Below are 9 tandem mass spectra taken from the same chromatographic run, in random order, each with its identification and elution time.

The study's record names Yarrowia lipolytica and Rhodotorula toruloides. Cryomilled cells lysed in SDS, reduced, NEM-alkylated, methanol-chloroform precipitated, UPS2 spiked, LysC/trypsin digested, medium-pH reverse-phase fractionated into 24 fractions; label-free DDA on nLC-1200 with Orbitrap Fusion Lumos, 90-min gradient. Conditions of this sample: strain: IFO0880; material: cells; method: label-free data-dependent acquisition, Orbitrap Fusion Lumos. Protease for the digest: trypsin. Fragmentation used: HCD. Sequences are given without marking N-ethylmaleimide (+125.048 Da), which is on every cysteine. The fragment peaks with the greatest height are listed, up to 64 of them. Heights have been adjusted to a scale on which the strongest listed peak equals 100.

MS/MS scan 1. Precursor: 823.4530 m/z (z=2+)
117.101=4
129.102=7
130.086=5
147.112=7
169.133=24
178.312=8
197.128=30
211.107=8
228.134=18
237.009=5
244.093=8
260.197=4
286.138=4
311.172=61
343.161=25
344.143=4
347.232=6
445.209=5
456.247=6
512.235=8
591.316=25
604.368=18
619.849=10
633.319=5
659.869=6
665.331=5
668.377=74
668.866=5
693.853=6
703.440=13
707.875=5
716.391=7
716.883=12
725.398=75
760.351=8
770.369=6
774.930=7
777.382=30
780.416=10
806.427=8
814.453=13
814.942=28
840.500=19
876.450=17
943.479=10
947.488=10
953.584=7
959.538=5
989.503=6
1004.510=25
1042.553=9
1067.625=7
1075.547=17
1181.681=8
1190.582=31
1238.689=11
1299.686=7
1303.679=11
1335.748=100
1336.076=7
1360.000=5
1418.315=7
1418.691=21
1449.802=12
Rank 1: PVNPGNNLHVSGLSLK, probability 0.99
Identified fragments:
y1 147.112
y2 260.197
y3 347.232
y6 604.368
y7 703.440
y8 840.500
y9 953.584
y10 1067.625
y11 1181.681
y12 1238.689
y12++ 619.849
y13 1335.748
y13++ 668.377
y14 1449.802
y14++ 725.398
y15++ 774.930
b2 197.128
b3 311.172
b8 806.427
b9 943.479
b10 1042.553
b13 1299.686
b14++ 693.853
y1-H2O 129.102
y1-NH3 130.086
y13-NH3++ 659.869
y14-H2O++ 716.391
y14-NH3++ 716.883
a2 169.133
prec-H2O++ 814.453
prec-NH3++ 814.942
internal NL 228.134
Elution time: 55.6 minutes

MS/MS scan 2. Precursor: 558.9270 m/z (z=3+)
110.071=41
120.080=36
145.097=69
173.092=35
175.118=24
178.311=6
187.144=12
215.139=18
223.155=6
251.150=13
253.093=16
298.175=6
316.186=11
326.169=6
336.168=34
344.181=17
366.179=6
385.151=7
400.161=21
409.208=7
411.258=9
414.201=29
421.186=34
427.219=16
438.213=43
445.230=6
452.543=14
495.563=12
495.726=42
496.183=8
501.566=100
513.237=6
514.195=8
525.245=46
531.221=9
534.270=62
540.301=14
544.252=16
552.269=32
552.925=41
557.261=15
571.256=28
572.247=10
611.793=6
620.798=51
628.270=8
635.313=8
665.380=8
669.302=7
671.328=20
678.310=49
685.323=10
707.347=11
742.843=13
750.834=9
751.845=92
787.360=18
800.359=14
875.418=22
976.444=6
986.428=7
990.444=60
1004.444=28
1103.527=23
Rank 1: TAFDHLN[Deamidated]GFHLMDR, probability 0.99
Identified fragments:
y1 175.118
y3 421.186
y4 534.270
y5 671.328
y5++ 336.168
y7 875.418
y7++ 438.213
y8 990.444
y8++ 495.726
y9 1103.527
y9++ 552.269
y10++ 620.798
y11++ 678.310
y11+++ 452.543
y12++ 751.845
y12+++ 501.566
y13++ 787.360
y13+++ 525.245
b2 173.092
b5 572.247
b6 685.323
b7 800.359
b9 1004.444
b10++ 571.256
b13++ 750.834
y10-H2O++ 611.793
y11-H2O++ 669.302
y12-H2O++ 742.843
b9-H2O 986.428
a2 145.097
a5 544.252
prec-H2O+++ 552.925
internal HL-CO 223.155
internal HL 251.150
internal DH 253.093
internal DHL 366.179
internal FDH 400.161
immonium H 110.071
immonium F 120.080
Elution time: 64.3 minutes

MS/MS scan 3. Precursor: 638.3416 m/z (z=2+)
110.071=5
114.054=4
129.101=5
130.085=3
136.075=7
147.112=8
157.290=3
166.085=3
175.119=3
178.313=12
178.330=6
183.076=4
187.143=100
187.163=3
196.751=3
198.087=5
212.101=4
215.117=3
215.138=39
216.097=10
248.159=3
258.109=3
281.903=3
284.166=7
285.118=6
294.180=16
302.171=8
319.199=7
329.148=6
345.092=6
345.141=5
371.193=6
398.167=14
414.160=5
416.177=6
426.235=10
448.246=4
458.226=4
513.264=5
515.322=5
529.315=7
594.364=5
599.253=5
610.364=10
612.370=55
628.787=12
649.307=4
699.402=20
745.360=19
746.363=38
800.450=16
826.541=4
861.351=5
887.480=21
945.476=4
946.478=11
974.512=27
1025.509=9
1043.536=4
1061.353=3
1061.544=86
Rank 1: TLSSSTSPPVATK, probability 0.99
Identified fragments:
y1 147.112
y2 248.159
y3 319.199
y5 515.322
y6 612.370
y7 699.402
y8 800.450
y9 887.480
y10 974.512
y11 1061.544
b2 215.138
b3 302.171
y1-H2O 129.101
y1-NH3 130.085
y6-H2O 594.364
y11-H2O 1043.536
b4-H2O 371.193
b5-H2O 458.226
a2 187.143
internal PPV 294.180
Elution time: 29.2 minutes

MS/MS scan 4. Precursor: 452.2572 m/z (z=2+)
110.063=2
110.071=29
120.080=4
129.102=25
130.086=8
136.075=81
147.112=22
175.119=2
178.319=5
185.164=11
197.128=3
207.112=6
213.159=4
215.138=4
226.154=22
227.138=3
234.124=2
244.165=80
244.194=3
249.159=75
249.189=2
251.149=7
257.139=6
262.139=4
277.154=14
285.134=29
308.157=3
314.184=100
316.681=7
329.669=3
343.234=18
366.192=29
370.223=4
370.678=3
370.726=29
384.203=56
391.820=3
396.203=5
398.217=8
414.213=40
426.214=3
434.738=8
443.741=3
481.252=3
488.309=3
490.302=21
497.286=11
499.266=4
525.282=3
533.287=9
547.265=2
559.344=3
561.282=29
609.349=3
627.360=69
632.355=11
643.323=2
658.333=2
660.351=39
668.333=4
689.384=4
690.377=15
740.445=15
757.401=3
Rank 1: YLHFVPK, probability 0.99
Identified fragments:
y1 147.112
y2 244.165
y3 343.234
y4 490.302
y5 627.360
y5++ 314.184
y6 740.445
y6++ 370.726
b2 277.154
b3 414.213
b4 561.282
b5 660.351
b6 757.401
y1-H2O 129.102
y1-NH3 130.086
y2-H2O 226.154
y2-NH3 227.138
b3-H2O 396.203
a2 249.159
a4 533.287
a5 632.355
prec-NH3++ 443.741
internal VP 197.128
internal LH 251.149
internal HF-CO 257.139
internal HF 285.134
internal HFV 384.203
internal LHF 398.217
internal HFVP 481.252
internal LHFV 497.286
immonium H 110.071
immonium F 120.080
immonium Y 136.075
Elution time: 43.0 minutes

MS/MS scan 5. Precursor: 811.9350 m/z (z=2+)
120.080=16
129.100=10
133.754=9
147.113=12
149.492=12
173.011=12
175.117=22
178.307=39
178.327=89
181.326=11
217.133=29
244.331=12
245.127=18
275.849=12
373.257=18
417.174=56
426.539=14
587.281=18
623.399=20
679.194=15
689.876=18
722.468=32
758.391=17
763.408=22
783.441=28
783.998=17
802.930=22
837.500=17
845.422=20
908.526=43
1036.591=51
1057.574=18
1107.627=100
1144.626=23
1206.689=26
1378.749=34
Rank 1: PFGDVAQADVHLVVR, probability 0.99
Identified fragments:
y1 175.117
y3 373.257
y5 623.399
y6 722.468
y7 837.500
y8 908.526
y9 1036.591
y10 1107.627
y11 1206.689
y13 1378.749
y13++ 689.876
y14++ 763.408
b2 245.127
b4 417.174
b6 587.281
a2 217.133
prec-H2O++ 802.930
immonium F 120.080
Elution time: 69.7 minutes

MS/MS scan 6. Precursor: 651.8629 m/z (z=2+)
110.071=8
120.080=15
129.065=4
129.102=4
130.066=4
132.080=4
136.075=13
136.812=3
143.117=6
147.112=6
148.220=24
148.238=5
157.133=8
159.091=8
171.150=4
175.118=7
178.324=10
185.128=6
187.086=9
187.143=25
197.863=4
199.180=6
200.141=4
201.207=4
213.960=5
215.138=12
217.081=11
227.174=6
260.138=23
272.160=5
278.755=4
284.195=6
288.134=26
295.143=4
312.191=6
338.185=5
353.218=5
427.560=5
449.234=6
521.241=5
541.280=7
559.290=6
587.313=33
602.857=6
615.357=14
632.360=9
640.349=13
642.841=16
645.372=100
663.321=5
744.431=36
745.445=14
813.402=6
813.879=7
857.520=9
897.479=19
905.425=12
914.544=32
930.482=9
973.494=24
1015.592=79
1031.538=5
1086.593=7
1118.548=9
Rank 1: TWTGLVPPIYR, probability 0.99
Identified fragments:
y1 175.118
y2 338.185
y5 645.372
y6 744.431
y7 857.520
y8 914.544
y9 1015.592
b2 288.134
b5 559.290
b5-H2O 541.280
b6-H2O 640.349
a2 260.138
internal TGL 272.160
immonium Y 136.075
immonium W 159.091
Elution time: 75.1 minutes

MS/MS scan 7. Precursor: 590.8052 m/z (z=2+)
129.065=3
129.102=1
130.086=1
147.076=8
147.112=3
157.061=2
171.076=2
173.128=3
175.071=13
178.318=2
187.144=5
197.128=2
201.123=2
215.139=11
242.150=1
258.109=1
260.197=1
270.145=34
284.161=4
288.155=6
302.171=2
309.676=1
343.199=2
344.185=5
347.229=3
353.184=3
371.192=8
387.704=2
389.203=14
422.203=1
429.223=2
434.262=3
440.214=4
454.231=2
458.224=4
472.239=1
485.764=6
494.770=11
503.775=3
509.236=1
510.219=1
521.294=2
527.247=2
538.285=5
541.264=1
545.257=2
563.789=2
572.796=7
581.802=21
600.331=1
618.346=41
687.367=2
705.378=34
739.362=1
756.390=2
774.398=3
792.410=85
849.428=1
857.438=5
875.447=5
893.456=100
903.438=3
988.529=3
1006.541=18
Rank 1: SSLTSSPSSSLK, probability 0.99
Identified fragments:
y1 147.112
y2 260.197
y3 347.229
y4 434.262
y5 521.294
y6 618.346
y6++ 309.676
y7 705.378
y8 792.410
y9 893.456
y10 1006.541
y10++ 503.775
b2 175.071
b3 288.155
b4 389.203
y1-H2O 129.102
y1-NH3 130.086
y6-H2O 600.331
y7-H2O 687.367
y7-H2O++ 344.185
y8-H2O 774.398
y8-H2O++ 387.704
y9-H2O 875.447
y10-H2O 988.529
y10-H2O++ 494.770
y11-H2O++ 538.285
b2-H2O 157.061
b3-H2O 270.145
b4-H2O 371.192
b5-H2O 458.224
b6-H2O 545.257
a2 147.076
prec-H2O++ 581.802
internal SL-CO 173.128
internal LT-CO 187.144
internal LT-H2O 197.128
internal SL 201.123
internal LT 215.139
internal SLT-H2O 284.161
internal SLT 302.171
internal PSSSL 472.239
Elution time: 29.5 minutes

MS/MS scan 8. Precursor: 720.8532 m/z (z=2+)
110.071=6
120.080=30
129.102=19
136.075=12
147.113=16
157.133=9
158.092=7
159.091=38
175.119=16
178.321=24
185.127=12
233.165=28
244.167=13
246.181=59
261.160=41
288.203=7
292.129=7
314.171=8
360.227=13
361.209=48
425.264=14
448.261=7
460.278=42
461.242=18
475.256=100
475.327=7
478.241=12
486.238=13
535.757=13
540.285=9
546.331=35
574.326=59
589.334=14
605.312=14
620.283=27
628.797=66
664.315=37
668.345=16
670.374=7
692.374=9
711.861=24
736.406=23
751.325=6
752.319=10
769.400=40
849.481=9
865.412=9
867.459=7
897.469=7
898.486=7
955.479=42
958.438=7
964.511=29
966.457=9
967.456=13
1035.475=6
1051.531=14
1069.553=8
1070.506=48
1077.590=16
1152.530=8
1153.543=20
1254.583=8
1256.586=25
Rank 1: IAWDWTQDHLR, probability 0.99
Identified fragments:
y1 175.119
y2 288.203
y3 425.264
y4 540.285
y5 668.345
y6 769.400
y7 955.479
y7++ 478.241
y8 1070.506
y8++ 535.757
y9 1256.586
y9++ 628.797
y10++ 664.315
b2 185.127
b4 486.238
y1-NH3 158.092
y9-NH3++ 620.283
a2 157.133
prec-H2O++ 711.861
immonium H 110.071
immonium W 159.091
Elution time: 76.3 minutes

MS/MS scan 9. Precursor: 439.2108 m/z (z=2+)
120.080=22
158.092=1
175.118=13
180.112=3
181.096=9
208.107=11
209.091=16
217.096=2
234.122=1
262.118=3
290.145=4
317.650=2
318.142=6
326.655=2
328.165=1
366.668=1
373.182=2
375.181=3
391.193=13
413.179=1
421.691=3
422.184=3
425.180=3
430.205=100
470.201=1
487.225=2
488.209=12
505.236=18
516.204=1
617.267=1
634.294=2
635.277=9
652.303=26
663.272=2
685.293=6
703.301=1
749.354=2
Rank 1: QPFNTDR, probability 0.99
Identified fragments:
y1 175.118
y2 290.145
y3 391.193
y4 505.236
y5 652.303
y5++ 326.655
y6 749.354
y6++ 375.181
b3 373.182
b4 487.225
b6 703.301
y1-NH3 158.092
y4-NH3 488.209
y5-H2O 634.294
y5-NH3 635.277
y5-H2O++ 317.650
y5-NH3++ 318.142
y6-NH3++ 366.668
b2-H2O 208.107
b2-NH3 209.091
b4-NH3 470.201
b6-H2O 685.293
prec-H2O++ 430.205
internal FN-CO 234.122
internal FN 262.118
immonium F 120.080
Elution time: 66.3 minutes